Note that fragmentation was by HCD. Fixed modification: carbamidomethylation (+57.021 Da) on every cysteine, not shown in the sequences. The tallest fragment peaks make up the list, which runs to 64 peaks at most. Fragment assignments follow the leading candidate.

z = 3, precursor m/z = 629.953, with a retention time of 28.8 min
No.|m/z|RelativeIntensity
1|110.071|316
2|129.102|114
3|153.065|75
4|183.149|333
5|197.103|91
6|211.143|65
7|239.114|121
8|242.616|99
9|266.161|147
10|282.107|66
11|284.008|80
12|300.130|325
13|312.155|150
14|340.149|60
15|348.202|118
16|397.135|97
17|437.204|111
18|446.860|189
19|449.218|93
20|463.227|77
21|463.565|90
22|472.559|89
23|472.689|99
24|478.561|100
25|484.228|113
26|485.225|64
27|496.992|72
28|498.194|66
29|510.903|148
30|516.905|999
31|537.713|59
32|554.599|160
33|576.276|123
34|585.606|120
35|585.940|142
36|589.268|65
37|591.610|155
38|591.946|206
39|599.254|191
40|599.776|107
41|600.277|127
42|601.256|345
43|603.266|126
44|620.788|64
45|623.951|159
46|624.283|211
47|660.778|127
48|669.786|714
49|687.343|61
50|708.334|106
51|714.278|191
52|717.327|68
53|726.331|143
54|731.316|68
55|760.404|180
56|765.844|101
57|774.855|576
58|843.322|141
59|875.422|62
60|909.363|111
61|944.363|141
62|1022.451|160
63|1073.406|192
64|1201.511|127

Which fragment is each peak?
484.228 y4, 242.616 y4++, 599.254 y5 +D, 300.130 y5++, 714.278 y6 +D, 843.322 y7 +E, 944.363 y8 +T, 472.689 y8++, 1073.406 y9 +E, 1201.511 y10 +K, 601.256 y10++, 669.786 y11++ +H, 726.331 y12++ +I, 774.855 y13++ +P, 516.905 y13+++, 554.599 y14+++ +I, 340.149 b3 +(-17.03)-QDI, 437.204 b4 +P, 687.343 b6 +IH, 660.778 y11-H2O++, 717.327 y12-H2O++, 765.844 y13-H2O++, 312.155 a3, 623.951 parent-H2O+++, 624.283 parent-NH3+++, 183.149 int(IP-CO), 211.143 int(IP), 266.161 int(HK), 348.202 int(PIH), 110.071 H immonium

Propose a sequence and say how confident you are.
(-17.03)-QDIPIHKETEDDRGHD
Reliability: very high
Alternative assignments: none in contention